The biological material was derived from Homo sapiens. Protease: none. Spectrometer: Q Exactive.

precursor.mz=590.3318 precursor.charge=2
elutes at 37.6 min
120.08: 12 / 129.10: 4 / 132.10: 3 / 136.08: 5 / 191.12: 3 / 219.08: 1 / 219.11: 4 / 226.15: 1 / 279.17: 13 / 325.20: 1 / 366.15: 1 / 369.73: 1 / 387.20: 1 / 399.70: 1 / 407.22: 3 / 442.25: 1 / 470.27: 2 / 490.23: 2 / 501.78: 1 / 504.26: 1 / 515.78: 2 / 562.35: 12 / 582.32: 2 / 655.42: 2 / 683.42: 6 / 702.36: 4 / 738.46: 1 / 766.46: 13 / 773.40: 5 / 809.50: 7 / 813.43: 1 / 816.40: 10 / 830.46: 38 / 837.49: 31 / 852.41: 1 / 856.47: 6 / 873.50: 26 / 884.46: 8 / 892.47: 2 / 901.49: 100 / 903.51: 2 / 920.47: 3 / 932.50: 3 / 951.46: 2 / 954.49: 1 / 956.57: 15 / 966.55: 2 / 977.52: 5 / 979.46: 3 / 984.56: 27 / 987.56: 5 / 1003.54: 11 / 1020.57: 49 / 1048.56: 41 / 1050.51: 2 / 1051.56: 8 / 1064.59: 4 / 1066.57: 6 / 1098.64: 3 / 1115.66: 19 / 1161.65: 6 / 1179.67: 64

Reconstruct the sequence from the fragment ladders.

Precursor m/z = 590.3318, charge = 2+, neutral mass = 1178.649 Da.

y series read C-terminus first; origin at water plus a proton (19.018):
y1 132.10: +113.08 = L/I
y2 279.17: +147.07 = F
y ion 1051.56: +772.39 = an unread stretch
MH+ - last y ion: 128.10 = K

b series from the N-terminal end, starting value H+ (1.007):
b2 226.15: +225.14 = a gap consistent with K + P
b ion 683.42: +457.27 = an unread stretch
b ion 830.46: +147.04 = M(+15.99)
b ion 901.49: +71.03 = A
b ion 1048.56: +147.07 = F
Taking water and the last b ion from MH+ leaves 113.09 = L/I

b 226.15 plus y 1051.56 differs from the neutral mass plus two protons by 97.05 = P

Reading, N- to C-terminus: KP(457.27 Da)M[Oxidation]AFL (unresolved stretches are given as masses). Read L as L or I.

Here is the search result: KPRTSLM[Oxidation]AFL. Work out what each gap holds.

457.27 Da is RTSL, whose residues add up to 457.265.
Its calculated mass is 1178.648 Da, and the precursor gives 1178.649.

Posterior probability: 99%
Peak annotations: 132.10 is y1; 279.17 is y2; 1051.56 is y9; 226.15 is b2; 683.42 is b6; 830.46 is b7; 901.49 is b8; 1048.56 is b9; 987.56 is y9-CH4SO; 766.46 is b7-CH4SO; 813.43 is b7-NH3; 407.22 is b7-NH3++; 837.49 is b8-CH4SO; 884.46 is b8-NH3; 442.25 is b8-H2O++; 984.56 is b9-CH4SO; 515.78 is b9-H2O++; 655.42 is a6; 873.50 is a8; 1020.57 is a9; 366.15 is internal-M[Oxidation]AF; 702.36 is internal-PRTSLM[Oxidation]